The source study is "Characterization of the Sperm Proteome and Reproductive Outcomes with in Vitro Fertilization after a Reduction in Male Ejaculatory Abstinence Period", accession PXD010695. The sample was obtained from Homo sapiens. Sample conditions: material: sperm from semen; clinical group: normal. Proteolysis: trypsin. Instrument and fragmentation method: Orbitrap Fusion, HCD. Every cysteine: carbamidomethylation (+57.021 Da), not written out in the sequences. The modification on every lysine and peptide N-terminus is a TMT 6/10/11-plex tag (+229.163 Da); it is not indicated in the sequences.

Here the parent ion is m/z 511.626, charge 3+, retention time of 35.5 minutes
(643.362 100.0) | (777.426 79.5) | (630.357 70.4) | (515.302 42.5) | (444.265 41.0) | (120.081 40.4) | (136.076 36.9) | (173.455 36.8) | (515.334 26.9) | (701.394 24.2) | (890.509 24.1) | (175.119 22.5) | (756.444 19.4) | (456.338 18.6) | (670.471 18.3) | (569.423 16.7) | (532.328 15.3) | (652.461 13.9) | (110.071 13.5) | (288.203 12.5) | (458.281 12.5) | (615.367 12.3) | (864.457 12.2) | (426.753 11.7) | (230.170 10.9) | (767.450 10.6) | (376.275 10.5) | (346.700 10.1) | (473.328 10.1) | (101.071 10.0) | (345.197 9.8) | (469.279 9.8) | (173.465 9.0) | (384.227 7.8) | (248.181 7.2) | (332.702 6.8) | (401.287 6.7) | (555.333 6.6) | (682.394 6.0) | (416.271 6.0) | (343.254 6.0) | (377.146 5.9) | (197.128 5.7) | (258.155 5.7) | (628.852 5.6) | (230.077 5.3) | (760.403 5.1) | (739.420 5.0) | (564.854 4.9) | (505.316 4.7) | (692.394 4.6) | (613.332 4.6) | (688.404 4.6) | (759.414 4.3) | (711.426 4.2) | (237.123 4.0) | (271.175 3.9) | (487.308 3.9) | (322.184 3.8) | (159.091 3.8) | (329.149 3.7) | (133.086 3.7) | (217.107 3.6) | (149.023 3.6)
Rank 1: DVAQIFN[+0.9840]NILR
Chance of being right: 95%
Lower-ranked matches: DVAQIFNN[+0.9840]ILR, 5%
Modifications: deamidation on N7; Theoretical neutral mass: 1531.8561 Da; Cleavages seen: 10 of 10; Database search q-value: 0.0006; Species: Homo sapiens; Neutral mass: 1531.856 Da
Ion assignments for the first candidate: 175.119 y1, 288.203 y2, 401.287 y3, 515.334 y4, 630.357 y5, 777.426 y6, 890.509 y7, 345.197 b1, 444.265 b2, 515.302 b3, 643.362 b4, 756.444 b5, 271.175 y2-NH3, 613.332 y5-NH3, 760.403 y6-NH3, 739.420 b5-NH3, 416.271 a2, 487.308 a3, 615.367 a4, 230.077 internal N[+0.9840]N, 377.146 internal FN[+0.9840]N, 101.071 immonium Q, 120.081 immonium F, 230.170 cleaved tag